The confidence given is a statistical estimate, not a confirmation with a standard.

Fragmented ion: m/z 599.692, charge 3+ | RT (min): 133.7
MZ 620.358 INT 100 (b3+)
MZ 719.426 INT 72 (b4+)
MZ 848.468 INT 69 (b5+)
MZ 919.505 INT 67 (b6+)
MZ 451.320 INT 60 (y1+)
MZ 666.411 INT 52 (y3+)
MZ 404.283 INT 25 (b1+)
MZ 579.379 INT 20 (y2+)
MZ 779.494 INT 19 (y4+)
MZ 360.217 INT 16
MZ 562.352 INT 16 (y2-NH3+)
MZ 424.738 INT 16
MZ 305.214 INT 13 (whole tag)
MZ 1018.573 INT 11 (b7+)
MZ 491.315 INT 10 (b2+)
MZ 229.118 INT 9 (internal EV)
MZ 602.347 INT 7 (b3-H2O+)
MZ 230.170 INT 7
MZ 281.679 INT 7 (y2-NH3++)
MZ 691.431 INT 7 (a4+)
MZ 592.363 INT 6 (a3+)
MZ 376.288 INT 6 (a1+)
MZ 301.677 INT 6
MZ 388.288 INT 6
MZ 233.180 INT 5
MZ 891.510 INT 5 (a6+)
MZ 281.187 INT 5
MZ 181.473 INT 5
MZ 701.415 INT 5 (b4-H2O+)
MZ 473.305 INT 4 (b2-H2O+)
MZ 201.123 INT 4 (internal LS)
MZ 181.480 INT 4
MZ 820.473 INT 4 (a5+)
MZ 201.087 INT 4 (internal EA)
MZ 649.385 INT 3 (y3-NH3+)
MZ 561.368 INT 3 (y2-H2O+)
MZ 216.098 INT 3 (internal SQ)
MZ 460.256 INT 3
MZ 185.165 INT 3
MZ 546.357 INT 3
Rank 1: (+304.21)-VSEVEAVLSQK(+304.21) (prob. 0.99)
Modifications: a TMTpro tag on the N-terminus and a TMTpro tag on K11; Molecular formula: C67[13C]14H139N15[15N]4O25; Monoisotopic mass: 1796.0541 Da; Intensity explained: 89%; Observed mass: 1796.054 Da

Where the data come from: The study covers Homo sapiens and Mus musculus. Sample conditions: run type: fraction series; material: hippocampus; tmt channels: wild type and Crbn knockout mice (4 each); fraction: 10. Protease used: trypsin. Precursors were fragmented using HCD; instrument: Orbitrap Eclipse.